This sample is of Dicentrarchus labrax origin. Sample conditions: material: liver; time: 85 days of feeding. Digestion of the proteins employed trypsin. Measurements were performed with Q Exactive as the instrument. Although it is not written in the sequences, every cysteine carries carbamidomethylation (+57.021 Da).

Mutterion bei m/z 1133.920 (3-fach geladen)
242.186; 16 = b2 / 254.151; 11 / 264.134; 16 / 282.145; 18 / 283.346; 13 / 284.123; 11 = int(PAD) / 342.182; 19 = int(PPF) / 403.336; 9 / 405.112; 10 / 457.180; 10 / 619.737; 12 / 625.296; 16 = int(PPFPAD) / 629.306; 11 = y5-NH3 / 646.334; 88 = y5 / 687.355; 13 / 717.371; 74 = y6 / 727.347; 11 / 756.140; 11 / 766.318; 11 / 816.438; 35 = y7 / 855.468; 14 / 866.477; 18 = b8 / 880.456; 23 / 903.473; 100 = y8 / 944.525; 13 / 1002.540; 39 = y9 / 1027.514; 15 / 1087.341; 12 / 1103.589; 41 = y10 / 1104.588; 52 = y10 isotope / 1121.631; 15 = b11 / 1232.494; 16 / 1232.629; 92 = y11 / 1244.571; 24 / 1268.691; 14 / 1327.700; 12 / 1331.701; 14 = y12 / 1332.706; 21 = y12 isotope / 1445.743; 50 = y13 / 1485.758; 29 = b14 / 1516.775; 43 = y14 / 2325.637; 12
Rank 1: LKPPFPADVGVFGCPTTVANVETVSVAPTICR
How sure: 90%
Modified residues: only the fixed ones; Calculated mass: 3398.7367 Da; Share of listed intensity explained: 72%; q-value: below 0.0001; From protein: NADH dehydrogenase [ubiquinone] flavoprotein 1, mitochondrial (ndufv1, A0A8C4F925); Position in protein: 236-267; Organism: Dicentrarchus labrax